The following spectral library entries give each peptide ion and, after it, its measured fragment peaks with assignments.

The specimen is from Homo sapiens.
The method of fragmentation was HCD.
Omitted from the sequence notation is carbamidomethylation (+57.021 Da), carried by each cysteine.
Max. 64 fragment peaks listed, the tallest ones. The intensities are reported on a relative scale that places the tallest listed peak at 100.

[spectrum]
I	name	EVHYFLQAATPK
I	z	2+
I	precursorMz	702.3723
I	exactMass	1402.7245
MZ	norm. int.	annotation
110.072	74	imm. H
120.081	10	imm. F
129.103	43	y1-H2O
130.087	17	y1-NH3
147.114	28	y1
175.120	9
185.166	14
187.145	10
201.124	14	a2
204.135	17
210.089	14
226.156	28	y2-H2O
228.098	24
237.136	10	internal VH
244.167	83	y2
273.136	28	internal HY-CO
301.131	41	internal HY
301.185	12
320.172	14
330.159	8
345.215	21	y3
348.168	100	b3-H2O
351.205	32
366.179	72	b3
389.221	10	internal FLQ
398.242	14	y4-H2O
430.188	15
483.238	20
487.293	13	y5
501.247	10	a4
511.233	37	b4-H2O
529.244	24	b4
531.324	8
544.766	12
579.312	11	y10-H2O++
588.317	22	y10++
598.321	8	y6-NH3
615.342	12
658.303	27	b5-H2O
676.315	15	b5
710.426	10	y7-H2O
728.436	22	y7
743.402	8
771.388	14	b6-H2O
775.402	10
789.392	13	b6
816.338	16
857.498	20	y8-H2O
875.503	55	y8
890.423	10
899.445	13	b7-H2O
917.455	8	b7
918.334	8
932.461	9
945.375	17
970.486	10	b8-H2O
988.491	8	b8
991.475	9
1020.555	18	y9-H2O
1038.568	48	y9
1046.421	26
1054.409	22
1088.529	13
1191.547	16
Reliability: 99%

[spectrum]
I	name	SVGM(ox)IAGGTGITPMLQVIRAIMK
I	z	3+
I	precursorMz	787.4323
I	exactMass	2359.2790
MZ	norm. int.	annotation
101.072	8	imm. Q
104.053	8	imm. M
110.072	17
120.081	23
124.040	29
129.102	19	y1-H2O
130.086	12	y1-NH3
136.076	13
141.066	8
143.118	8	internal GI-CO
147.113	21	y1
153.102	8
159.113	54	a2
169.134	8
171.113	9	internal GI
187.108	24	b2
188.038	29
198.087	9	internal GGT-H2O
201.106	9	internal PM-CO
205.064	74	internal GM(ox)
216.098	7	internal GGT
229.101	10	internal PM
233.132	11
240.134	7
242.150	8	internal LQ
244.129	66	b3
254.150	9	internal TGI-H2O
255.109	11
272.160	11	internal TGI
273.118	8	internal GGTG
278.153	18	y2
299.171	9	internal IAGG
318.148	17	internal GM(ox)I
326.146	14
332.127	7
340.198	9
356.129	8
358.208	9
373.154	8	b4-H2O
391.164	32	b4
429.246	12
439.230	13
440.253	9	b5-CH4SO
469.240	8
470.244	8	internal PMLQ
476.253	9
511.286	8	b6-CH4SO
522.268	8
540.279	7
618.374	10	y5
650.385	19	y11++
700.910	9	y12++
731.460	11	y6
830.530	14	y7
893.510	7	y17++
894.008	9	y17++ M+1
929.026	8	y18++
958.587	24	y8
1071.670	20	y9
1171.670	15
1202.714	10	y10
1282.743	7	y11-NH3
1299.764	100	y11
1400.812	30	y12
Reliability: 99%

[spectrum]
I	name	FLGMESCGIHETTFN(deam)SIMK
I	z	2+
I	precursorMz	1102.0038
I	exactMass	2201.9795
MZ	norm. int.	annotation
120.081	41	imm. F
129.102	31	y1-H2O
130.087	24	y1-NH3
147.113	46	y1
161.075	8	internal GM-CO
175.119	7
189.069	13	internal GM
201.124	8	internal SI
233.165	76	a2
260.143	14	y2-H2O
261.091	9	internal ME
261.160	39	b2
267.109	13	internal HE
278.154	100	y2
298.140	10
318.113	10	internal GME
318.182	100	b3
373.224	17
391.238	22	y3
478.270	75	y4
593.298	42	y5
684.278	12
731.297	24
740.367	23	y6
818.341	8
841.409	18	y7
872.345	9
877.898	8	y15++
882.352	9	b8
886.385	10
942.462	27	y8
971.921	19	y17++
972.437	8
1001.393	10
1053.506	11	y9-H2O
1061.452	8
1071.507	25	y9
1093.507	9
1104.499	12	a10
1114.644	8
1132.490	20	b10
1133.510	8
1148.471	12
1190.565	8	y10-H2O
1207.601	9
1208.565	46	y10
1261.539	20	b11
1321.670	8
1362.586	14	b12
1378.667	19	y12
1445.641	8
1463.627	13	b13
1465.599	7
1538.722	9
1552.632	9
1610.715	10	b14
1625.733	25	y14
1725.724	22	b15
1736.799	8
1754.800	11
1794.760	13	b16-H2O
1812.788	10
1942.848	12	y17
1943.888	8
Reliability: 90%

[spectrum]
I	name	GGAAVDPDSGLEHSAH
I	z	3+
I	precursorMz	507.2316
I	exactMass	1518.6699
MZ	norm. int.	annotation
101.071	6
102.055	10	imm. E
110.072	36	imm. H
115.051	10	b2
120.081	22
129.102	26
130.086	12
136.076	92
137.116	14
141.066	32
143.082	8	internal AA
143.118	19	internal AV-CO
146.060	10
147.113	18
155.127	10
156.077	42	y1
158.092	5	a3
171.113	13	internal AV
173.128	5
175.119	12
180.102	9
185.092	16	internal DP-CO
185.127	12
186.087	80	b3
187.108	10	internal VD-CO
192.101	13
197.129	5
201.124	14
204.135	17
212.103	18
213.087	25	internal DP
215.102	6	internal VD
229.129	16	a4
235.144	5
237.124	11
251.102	16
257.124	35	b4
265.118	16
286.140	5	internal AVD
299.138	5
311.173	5
314.143	9	y3
328.117	6
328.198	5
364.164	20
419.695	5
451.202	12	y4
476.710	5	y9++
511.231	11
516.228	15	y10-H2O++
516.740	10
525.237	100	y10++
573.746	6	y11-H2O++
580.244	16	y5
582.749	29	y11++
598.263	12
736.296	12
750.357	21	y7
751.344	5
755.324	5
837.379	17	y8
952.415	18	y9
1049.453	11	y10
1050.452	12	y10 M+1
Reliability: 99%